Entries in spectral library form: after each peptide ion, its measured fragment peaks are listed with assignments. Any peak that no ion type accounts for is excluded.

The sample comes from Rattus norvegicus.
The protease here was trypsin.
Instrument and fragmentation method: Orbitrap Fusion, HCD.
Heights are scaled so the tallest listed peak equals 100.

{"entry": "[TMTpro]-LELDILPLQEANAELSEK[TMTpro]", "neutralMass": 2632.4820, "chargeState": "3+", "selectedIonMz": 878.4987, "x": [183.149, 186.087, 201.087, 211.144, 230.113, 240.098, 242.150, 257.124, 258.108, 297.119, 305.214, 311.135, 315.130, 329.146, 339.203, 386.167, 390.304, 418.298, 451.320, 452.287, 468.245, 539.282, 547.341, 562.352, 580.362, 649.384, 653.323, 660.425, 667.394, 702.867, 762.467, 775.451, 780.478, 860.541, 888.535, 891.510, 909.520, 973.624, 980.557, 983.609, 1001.619, 1094.599, 1098.669, 1165.637, 1183.760, 1211.754, 1294.681], "intensity": [16, 7, 4, 13, 3, 2, 3, 4, 13, 4, 13, 3, 2, 6, 33, 4, 4, 15, 47, 2, 22, 8, 16, 2, 23, 3, 5, 11, 51, 2, 2, 100, 28, 6, 76, 4, 16, 6, 9, 4, 91, 10, 2, 5, 2, 4, 2], "ann": ["internal LP-CO", "internal AN", "internal EA", "internal LP", "internal QE-CO", "internal QE-H2O", "internal LQ", "internal ANA", "internal QE", "internal EAN-H2O", "tag ion", "internal QEA-H2O", "internal EAN", "internal QEA", "internal PLQ", "internal EANA", "a1", "b1", "y1", "internal LPLQ", "internal PLQE", "internal PLQEA", "b2", "y2-H2O", "y2", "y3-H2O", "internal PLQEAN", "b3", "y3", "y10-H2O²⁺", "y4-H2O", "b4", "y4", "a5", "b5", "y5-H2O", "y5", "a6", "y6", "b6-H2O", "b6", "y7", "b7", "y8", "a8", "b8", "y9"]}
Reliability: confident, 99%